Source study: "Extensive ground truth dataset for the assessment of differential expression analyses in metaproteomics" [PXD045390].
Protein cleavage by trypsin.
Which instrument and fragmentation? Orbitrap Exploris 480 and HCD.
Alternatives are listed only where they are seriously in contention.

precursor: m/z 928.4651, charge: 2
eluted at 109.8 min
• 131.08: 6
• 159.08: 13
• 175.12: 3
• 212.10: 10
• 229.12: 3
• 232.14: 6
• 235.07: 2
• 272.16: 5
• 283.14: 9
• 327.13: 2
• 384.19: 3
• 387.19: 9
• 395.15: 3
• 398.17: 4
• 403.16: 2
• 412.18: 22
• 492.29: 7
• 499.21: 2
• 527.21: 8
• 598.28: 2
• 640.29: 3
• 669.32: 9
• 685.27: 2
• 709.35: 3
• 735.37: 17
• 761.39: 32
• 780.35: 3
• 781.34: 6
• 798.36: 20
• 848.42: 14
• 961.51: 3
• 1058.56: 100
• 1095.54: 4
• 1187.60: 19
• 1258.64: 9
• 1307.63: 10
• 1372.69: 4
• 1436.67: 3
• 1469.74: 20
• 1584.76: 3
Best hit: SALDPNAEPLSPGDFIGR
Reliability: 99%
Modified residues: none
Formula: C81H126N22O28
Monoisotopic mass: 1854.9112 Da
Mass error: +2.4 ppm
Cleavages seen: 13 of 17
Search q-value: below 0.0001
Observed mass: 1854.916 Da
Labelled peaks:
131.08  a2
159.08  b2
175.12  y1
212.10  internal-PN
229.12  internal-LD
232.14  y2
272.16  b3
283.14  internal-PNA
327.13  internal-DPN
387.19  b4
398.17  internal-DPNA
412.18  internal-PNAE
492.29  y4
598.28  b6
669.32  b7
735.37  y14^2
761.39  y7
780.35  b8-H2O
781.34  b8-NH3
798.36  b8
848.42  y8
961.51  y9
1058.56  y10
1095.54  b11
1187.60  y11
1258.64  y12
1372.69  y13
1469.74  y14
1584.76  y15